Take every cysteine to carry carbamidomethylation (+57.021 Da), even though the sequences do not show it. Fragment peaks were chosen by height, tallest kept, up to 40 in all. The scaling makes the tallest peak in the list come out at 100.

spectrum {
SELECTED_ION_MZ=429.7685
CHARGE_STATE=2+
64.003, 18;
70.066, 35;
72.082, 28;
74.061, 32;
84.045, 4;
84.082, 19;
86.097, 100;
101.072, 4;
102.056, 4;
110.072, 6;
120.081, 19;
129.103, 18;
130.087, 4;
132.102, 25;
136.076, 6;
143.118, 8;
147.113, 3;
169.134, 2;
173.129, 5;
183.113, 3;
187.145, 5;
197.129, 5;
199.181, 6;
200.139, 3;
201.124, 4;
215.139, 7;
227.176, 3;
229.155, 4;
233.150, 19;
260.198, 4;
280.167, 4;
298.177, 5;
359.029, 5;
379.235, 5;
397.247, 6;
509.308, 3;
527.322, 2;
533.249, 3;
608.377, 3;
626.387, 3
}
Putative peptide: KTPVTVTL
Probability correct: 0.55
Competing matches: anything else - 0.45
Observed mass: 857.522 Da
Fragment assignments: 70.066 imm(P); 72.082 imm(V); 74.061 imm(T); 84.082 imm(K-17); 86.097 imm(L/I); 132.102 y1; 169.134 internal-PV-28; 173.129 internal-VT-28; 183.113 internal-VT-18; 197.129 internal-PV; 201.124 internal-VT; 215.139 y2-18; 233.150 y2; 280.167 internal-TPV-18; 298.177 internal-TPV; 397.247 internal-PVTV; 509.308 b5-18; 527.322 b5; 608.377 b6-18; 626.387 b6

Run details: The sample was taken from Mus musculus. Sample details: strain: NOD; material: pancreatic islets. Enzyme used for proteolysis: trypsin. Measured on timsTOF. These are deconvoluted peaks, so an ion of higher charge, the precursor included, can appear at its 1+ m/z.